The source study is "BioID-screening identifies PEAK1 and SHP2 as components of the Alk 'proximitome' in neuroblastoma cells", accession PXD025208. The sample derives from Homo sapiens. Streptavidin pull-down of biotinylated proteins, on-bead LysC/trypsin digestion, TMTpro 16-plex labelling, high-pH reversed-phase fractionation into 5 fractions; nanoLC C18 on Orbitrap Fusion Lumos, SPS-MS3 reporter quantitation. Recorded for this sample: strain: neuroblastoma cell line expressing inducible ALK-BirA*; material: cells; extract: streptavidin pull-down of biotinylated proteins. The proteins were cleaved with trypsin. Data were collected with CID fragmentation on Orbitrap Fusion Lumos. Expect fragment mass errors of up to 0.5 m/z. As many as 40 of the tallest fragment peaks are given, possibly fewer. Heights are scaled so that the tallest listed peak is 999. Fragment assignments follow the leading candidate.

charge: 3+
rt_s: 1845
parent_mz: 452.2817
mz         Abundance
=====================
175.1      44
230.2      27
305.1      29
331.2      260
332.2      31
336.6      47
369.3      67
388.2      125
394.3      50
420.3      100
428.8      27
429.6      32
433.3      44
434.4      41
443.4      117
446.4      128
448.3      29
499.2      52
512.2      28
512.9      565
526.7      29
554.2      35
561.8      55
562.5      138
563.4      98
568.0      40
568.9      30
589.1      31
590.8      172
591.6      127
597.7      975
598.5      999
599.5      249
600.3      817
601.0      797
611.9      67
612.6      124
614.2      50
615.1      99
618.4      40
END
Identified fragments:
175.1,y1+
331.2,y3+
446.4,prec-H2O+++
512.9,b4++
562.5,b5++
590.8,b6++
618.4,y6+
Matches: {"[TMTpro]-K[TMTpro]ASEVGR": 0.95}
Theoretical neutral mass: 1353.8225 Da | Precursor mass error: +0.5 ppm | Matched intensity: 20% | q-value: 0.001 | Taxon: Homo sapiens | Precursor neutral mass: 1353.823 Da | Order not shown by the fragments: A2-E4